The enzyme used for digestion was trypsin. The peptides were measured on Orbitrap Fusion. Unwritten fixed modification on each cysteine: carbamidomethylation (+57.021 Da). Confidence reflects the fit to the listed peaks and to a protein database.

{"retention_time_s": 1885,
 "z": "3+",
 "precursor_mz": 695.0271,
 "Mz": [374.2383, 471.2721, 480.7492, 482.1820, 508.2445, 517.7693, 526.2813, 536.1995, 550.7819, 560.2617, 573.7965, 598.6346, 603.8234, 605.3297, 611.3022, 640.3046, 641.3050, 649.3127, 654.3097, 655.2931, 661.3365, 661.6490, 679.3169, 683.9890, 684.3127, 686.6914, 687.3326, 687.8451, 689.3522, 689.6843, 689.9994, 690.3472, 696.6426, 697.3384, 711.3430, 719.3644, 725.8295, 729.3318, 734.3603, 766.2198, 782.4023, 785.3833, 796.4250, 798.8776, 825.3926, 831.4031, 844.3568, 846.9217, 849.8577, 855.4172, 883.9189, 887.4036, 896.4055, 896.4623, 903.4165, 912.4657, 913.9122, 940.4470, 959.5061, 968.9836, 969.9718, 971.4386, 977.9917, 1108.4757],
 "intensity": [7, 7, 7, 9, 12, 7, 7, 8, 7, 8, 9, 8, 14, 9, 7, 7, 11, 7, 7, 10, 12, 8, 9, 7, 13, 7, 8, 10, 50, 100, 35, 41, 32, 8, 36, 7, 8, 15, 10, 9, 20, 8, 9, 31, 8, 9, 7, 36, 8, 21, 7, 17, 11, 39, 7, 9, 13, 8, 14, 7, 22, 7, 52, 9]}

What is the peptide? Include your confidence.
KYVEEIDRESAFEILNK
Chance of being right: 0.99
Alternative assignments: n/a

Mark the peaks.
{"374.2383": "y3", "603.8234": "y10²⁺", "649.3127": "b5", "661.3365": "y11²⁺", "689.3522": "p-NH3³⁺", "689.6843": "p-NH3³⁺ M+1", "734.3603": "b12²⁺", "782.4023": "y13²⁺", "798.8776": "b13²⁺", "846.9217": "y14²⁺", "855.4172": "b14²⁺", "896.4623": "y15²⁺", "968.9836": "b16²⁺", "977.9917": "y16²⁺"}

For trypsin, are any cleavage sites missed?
The peptide has 2, after K1 and R8.

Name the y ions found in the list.
y3, y10, y11, y13, y14, y15 and y16.